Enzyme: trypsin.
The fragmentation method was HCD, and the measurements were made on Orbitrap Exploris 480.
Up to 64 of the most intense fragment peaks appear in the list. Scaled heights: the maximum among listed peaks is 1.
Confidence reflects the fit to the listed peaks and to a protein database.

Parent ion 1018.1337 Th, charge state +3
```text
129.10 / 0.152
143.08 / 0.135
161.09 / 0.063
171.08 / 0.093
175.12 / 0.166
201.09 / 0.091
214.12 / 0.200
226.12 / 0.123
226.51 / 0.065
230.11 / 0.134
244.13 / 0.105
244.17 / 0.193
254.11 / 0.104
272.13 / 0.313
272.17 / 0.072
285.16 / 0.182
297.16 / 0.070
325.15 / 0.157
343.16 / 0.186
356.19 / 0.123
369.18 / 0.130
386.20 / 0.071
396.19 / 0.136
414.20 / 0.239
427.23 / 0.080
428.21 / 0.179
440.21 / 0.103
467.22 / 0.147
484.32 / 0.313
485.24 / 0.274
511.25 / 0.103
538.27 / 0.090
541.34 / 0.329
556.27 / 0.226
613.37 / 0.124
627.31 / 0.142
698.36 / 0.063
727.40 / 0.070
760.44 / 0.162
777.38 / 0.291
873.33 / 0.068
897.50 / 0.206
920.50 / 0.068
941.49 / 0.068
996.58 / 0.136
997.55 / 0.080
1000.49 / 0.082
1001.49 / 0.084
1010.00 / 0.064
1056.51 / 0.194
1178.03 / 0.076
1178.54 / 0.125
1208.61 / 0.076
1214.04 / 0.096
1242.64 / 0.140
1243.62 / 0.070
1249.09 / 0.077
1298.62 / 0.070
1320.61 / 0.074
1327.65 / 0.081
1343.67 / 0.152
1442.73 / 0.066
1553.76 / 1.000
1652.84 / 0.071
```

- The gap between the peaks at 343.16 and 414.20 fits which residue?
  The match is alanine (A): gap 71.04, residue mass 71.04.

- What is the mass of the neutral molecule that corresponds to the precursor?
  It comes to 3051.379 Da, via (m/z − 1.00728) × 3.

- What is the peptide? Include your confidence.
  {"EAAAAAAAAGGDDDDQVPESEDVHFEPVIR": "99%"}

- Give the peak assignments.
  y1 = 175.12, y4 = 484.32, y5 = 613.37, y6 = 760.44, y7 = 897.50, y13 = 1553.76, y13^2 = 777.38, y14 = 1652.84, y21^2 = 1178.03, b2 = 201.09, b3 = 272.13, b4 = 343.16, b5 = 414.20, b6 = 485.24, b7 = 556.27, b8 = 627.31, b9 = 698.36, b3-H2O = 254.11, b4-H2O = 325.15, b5-H2O = 396.19, b6-H2O = 467.22, b7-H2O = 538.27, a3 = 244.13, a5 = 386.20, AA internal = 143.08, AAA internal = 214.12, AAAA internal = 285.16, DQVP internal = 440.21, y21^2 13C = 1178.54